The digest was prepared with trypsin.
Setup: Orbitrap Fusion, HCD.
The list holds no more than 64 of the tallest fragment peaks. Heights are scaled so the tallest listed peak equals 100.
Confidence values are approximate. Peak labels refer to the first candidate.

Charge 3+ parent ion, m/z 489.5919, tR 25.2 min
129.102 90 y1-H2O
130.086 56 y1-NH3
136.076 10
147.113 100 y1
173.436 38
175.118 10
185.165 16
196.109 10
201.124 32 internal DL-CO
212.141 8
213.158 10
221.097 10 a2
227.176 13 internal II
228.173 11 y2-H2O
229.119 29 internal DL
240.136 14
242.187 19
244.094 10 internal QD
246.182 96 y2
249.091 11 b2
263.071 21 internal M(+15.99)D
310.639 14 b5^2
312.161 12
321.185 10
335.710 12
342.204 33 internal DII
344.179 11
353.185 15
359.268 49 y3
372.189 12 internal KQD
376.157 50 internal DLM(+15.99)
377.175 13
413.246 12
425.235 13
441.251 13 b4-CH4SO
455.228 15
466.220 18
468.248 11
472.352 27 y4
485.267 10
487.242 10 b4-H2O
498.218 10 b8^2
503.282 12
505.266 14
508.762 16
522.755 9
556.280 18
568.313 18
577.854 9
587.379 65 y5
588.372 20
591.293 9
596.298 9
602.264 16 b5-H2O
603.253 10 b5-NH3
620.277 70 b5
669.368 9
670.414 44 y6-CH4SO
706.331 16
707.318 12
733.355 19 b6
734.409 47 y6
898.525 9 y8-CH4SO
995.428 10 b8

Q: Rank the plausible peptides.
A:
1) M(+15.99)TKQDLM(+15.99)DIIVK, 0.99